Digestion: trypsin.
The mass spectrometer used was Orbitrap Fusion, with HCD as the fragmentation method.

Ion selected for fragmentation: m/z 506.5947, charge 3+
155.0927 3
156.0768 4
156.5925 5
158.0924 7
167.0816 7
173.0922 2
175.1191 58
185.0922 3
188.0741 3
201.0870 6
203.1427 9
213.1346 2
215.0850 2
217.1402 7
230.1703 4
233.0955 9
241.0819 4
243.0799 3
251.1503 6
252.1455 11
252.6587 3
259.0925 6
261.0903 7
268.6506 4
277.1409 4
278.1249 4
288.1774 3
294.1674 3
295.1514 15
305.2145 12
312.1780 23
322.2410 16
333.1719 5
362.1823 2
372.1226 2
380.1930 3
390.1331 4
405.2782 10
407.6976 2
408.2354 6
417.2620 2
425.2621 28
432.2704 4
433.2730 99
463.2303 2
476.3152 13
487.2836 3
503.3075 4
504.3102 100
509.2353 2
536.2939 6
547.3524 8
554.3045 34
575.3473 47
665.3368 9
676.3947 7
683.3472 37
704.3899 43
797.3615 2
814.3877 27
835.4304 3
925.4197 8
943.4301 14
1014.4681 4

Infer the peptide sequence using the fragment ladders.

The 3+ precursor at m/z 506.5947 corresponds to a neutral mass of 1516.762 Da.

y series, reading in from the C-terminus, initial value water plus a proton (19.018):
y1 175.1191: +156.1013 = R
y2 312.1780: +137.0589 = H
y3 425.2621: +113.0841 = L/I
y4 554.3045: +129.0424 = E
y5 683.3472: +129.0427 = E
y6 814.3877: +131.0405 = M
y7 943.4301: +129.0424 = E
y8 1014.4681: +71.0380 = A
Taking the last y ion from MH+ leaves 503.30 = a gap that may be A + Q, after taking off the terminal +304.21 (this step gives no order)

The b series is read from the N-terminus and starts from a proton (1.007):
b1 433.2730: +432.2657 = Q with the terminal +304.21
b2 504.3102: +71.0372 = A
b3 575.3473: +71.0371 = A
b4 704.3899: +129.0426 = E
b5 835.4304: +131.0405 = M

Result: (+304.21)-QAAEMEELHR, 1516.763 Da (calculated). Telling L from I takes more than these masses.

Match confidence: 0.99
Marked peaks: y1 175.1191, y2 312.1780, y2++ 156.5925, y3 425.2621, y3++ 213.1346, y4 554.3045, y5 683.3472, y6 814.3877, y6++ 407.6976, y7 943.4301, y8 1014.4681, b1 433.2730, b2 504.3102, b3 575.3473, b4 704.3899, b5 835.4304, y1-NH3 158.0924, y2-H2O 294.1674, y2-NH3 295.1514, y3-NH3 408.2354, y4-H2O 536.2939, y4-H2O++ 268.6506, y5-H2O 665.3368, y5-H2O++ 333.1719, y6-NH3 797.3615, y7-H2O 925.4197, b2-NH3 487.2836, a1 405.2782, a2 476.3152, a3 547.3524, a4 676.3947, internal AE-CO 173.0922, internal AE 201.0870, internal EM-CO 233.0955, internal EE-H2O 241.0819, internal EM-H2O 243.0799, internal LH 251.1503, internal EE 259.0925, internal EM 261.0903, internal ELH-H2O 362.1823, internal EME-H2O 372.1226, internal ELH 380.1930, internal EME 390.1331, internal EELH 509.2353, tag ion 305.2145